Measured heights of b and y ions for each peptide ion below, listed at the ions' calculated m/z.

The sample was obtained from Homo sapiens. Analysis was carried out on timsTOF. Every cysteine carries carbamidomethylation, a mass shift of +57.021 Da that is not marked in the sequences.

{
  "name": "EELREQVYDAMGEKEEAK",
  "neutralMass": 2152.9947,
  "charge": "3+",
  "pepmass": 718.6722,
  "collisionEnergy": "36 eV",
  "productMz": [218.150,395.701,442.727,528.278,733.373,785.379,790.394,839.891,884.447,992.472,1047.510,1107.499,1162.537,1233.575,1270.562],
  "RelativeIntensity": [295,798,668,345,676,410,812,560,999,359,144,65,65,86,201],
  "label": ["y2","y7²⁺","b7²⁺","b4","y6","b6","y7","b14²⁺","b7","y9","b8","y10","b9","b10","y11"]
}

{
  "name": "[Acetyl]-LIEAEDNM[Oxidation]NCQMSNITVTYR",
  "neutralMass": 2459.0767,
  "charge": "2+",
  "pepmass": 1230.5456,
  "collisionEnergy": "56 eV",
  "productMz": [338.182,439.230,538.298,639.346,752.430,866.473,953.505,1084.546,1212.604],
  "RelativeIntensity": [524,805,572,999,882,718,427,485,534],
  "label": ["y2","y3","y4","y5","y6","y7","y8","y9","y10"]
}

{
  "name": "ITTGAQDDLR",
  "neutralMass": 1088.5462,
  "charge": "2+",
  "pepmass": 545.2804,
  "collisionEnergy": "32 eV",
  "productMz": [288.203,403.230,518.257,646.315,717.353,774.374,875.422,915.442,976.469],
  "RelativeIntensity": [764,301,757,370,342,999,453,187,653],
  "label": ["y2","y3","y4","y5","y6","y7","y8","b9","y9"]
}

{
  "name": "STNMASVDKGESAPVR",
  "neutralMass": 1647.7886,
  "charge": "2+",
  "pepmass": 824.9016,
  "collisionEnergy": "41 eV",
  "productMz": [442.277,505.208,529.309,592.240,715.373,843.468,934.430,1057.564,1144.596,1215.633],
  "RelativeIntensity": [708,333,902,791,736,500,611,874,999,555],
  "label": ["y4","b5","y5","b6","y7","y8","b9","y10","y11","y12"]
}

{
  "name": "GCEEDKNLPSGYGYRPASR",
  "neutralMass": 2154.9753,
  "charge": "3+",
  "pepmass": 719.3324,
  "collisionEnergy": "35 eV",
  "productMz": [347.102,430.241,476.145,557.275,591.172,605.802,719.266,719.365,833.309,840.926,905.448,946.393,969.969],
  "RelativeIntensity": [542,136,992,400,878,742,378,999,328,892,663,414,628],
  "label": ["b3","y4","b4","y10²⁺","b5","y11²⁺","b6","y13²⁺","b7","y15²⁺","y16²⁺","b8","y17²⁺"]
}

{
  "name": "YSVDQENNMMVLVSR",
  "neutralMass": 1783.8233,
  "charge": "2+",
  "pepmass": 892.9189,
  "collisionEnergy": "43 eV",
  "productMz": [251.103,350.171,361.219,474.303,573.372,704.412,722.299,835.453,836.342,949.496,1063.539,1081.426,1192.581,1311.534,1435.667,1621.767],
  "RelativeIntensity": [679,320,669,999,424,726,999,273,858,519,650,443,650,490,575,575],
  "label": ["b2","b3","y3","y4","y5","y6","b6","y7","b7","y8","y9","b9","y10","b11","y12","y14"]
}

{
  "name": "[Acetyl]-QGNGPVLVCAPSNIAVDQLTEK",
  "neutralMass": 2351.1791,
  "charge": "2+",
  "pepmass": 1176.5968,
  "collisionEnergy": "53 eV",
  "productMz": [377.203,595.283,618.346,708.367,733.373,807.436,832.441,903.478,967.467,1016.562,1038.504,1217.637,1314.690],
  "RelativeIntensity": [999,530,626,674,313,867,842,614,301,470,277,626,951],
  "label": ["y3","b6","y5","b7","y6","b8","y7","y8","b9","y9","b10","y11","y12"]
}

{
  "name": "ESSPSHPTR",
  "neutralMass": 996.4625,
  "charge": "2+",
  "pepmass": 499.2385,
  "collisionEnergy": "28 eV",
  "productMz": [304.114,373.219,510.278,597.310,625.258,694.363,781.395,868.427],
  "RelativeIntensity": [999,954,463,363,381,863,345,381],
  "label": ["b3","y3","y4","y5","b6","y6","y7","y8"]
}

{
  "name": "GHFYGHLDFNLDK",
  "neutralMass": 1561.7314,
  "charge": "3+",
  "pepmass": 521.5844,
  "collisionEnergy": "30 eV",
  "productMz": [195.088,262.140,342.156,375.224,376.185,464.209,489.267,501.256,505.219,529.767,562.241,594.765,611.299,636.335,684.833,699.300,751.362,753.362,812.384,864.446,927.411,1001.505,1058.526],
  "RelativeIntensity": [504,469,851,808,417,530,895,599,295,200,443,747,686,599,938,999,895,460,625,87,400,504,686],
  "label": ["b2","y2","b3","y3","y6²⁺","b8²⁺","y4","y8²⁺","b4","y9²⁺","b5","b10²⁺","y10²⁺","y5","y11²⁺","b6","y6","y12²⁺","b7","y7","b8","y8","y9"]
}

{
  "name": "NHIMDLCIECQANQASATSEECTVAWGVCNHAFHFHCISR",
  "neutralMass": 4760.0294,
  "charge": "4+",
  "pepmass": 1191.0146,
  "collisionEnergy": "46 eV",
  "productMz": [252.109,375.235,442.691,496.234,611.261,643.770,724.345,743.318,800.339,864.369,871.394,884.375,899.887,978.922,997.459,999.952,1029.446,1072.962,1126.502,1180.025,1244.546,1282.019,1286.533,1352.584,1482.142,1485.628,1581.690],
  "RelativeIntensity": [540,392,607,474,400,584,459,999,533,96,466,851,770,592,192,237,67,422,89,747,377,488,355,296,81,89,370],
  "label": ["b2","y3","b7²⁺","b4","b5","b10²⁺","b6","b12²⁺","b13²⁺","b14²⁺","y14²⁺","b7","b15²⁺","b17²⁺","b8","y16²⁺","b18²⁺","b19²⁺","b9","y19²⁺","y20²⁺","b22²⁺","b10","y22²⁺","y25²⁺","b12","y27²⁺"]
}